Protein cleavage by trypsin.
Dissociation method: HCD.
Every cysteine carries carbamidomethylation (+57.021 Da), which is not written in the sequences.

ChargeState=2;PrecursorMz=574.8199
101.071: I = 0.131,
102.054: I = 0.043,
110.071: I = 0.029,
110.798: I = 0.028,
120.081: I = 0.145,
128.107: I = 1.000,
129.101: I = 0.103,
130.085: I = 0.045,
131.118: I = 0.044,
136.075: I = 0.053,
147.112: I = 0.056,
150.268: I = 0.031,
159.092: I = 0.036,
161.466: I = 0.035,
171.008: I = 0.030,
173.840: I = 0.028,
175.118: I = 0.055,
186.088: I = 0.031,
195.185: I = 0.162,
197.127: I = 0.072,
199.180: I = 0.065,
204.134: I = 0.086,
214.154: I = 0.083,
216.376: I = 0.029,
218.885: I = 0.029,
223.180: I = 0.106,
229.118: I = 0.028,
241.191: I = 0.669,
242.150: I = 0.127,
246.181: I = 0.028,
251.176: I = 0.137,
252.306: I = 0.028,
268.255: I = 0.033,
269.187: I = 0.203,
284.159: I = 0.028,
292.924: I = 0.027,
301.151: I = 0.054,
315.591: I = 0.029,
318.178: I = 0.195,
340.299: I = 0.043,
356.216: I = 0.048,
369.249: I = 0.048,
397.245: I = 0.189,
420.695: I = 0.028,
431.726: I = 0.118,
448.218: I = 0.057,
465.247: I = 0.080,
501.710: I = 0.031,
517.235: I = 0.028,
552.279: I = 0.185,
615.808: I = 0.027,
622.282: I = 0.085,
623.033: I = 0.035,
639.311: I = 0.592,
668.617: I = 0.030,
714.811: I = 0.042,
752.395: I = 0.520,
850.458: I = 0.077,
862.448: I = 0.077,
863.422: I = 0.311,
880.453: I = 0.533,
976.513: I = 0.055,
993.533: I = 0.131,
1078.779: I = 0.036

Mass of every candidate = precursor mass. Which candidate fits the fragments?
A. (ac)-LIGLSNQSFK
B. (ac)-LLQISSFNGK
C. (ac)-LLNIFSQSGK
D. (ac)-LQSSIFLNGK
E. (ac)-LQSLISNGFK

(ac)-LLQISSFNGK, listed as B.

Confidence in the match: confident, 99%
Annotation: 128.107 (a1); 241.191 (a2); 639.311 (y6); 880.453 (y8); 752.395 (y7); 863.422 (y8-NH3); 269.187 (b2); 318.178 (y3); 397.245 (b3); 552.279 (y5); 120.081 (imm F); 251.176 (b2-H2O); 993.533 (y9); 101.071 (imm Q); 242.150 (internal LQ); 431.726 (y8-H2O²⁺); 129.101 (y1-H2O); 204.134 (y2); 622.282 (y6-NH3); 214.154 (internal LQ-CO); 465.247 (y4); 862.448 (y8-H2O); 448.218 (y4-NH3); 147.112 (y1); 976.513 (y9-NH3); 301.151 (y3-NH3); 369.249 (a3); 130.085 (y1-NH3)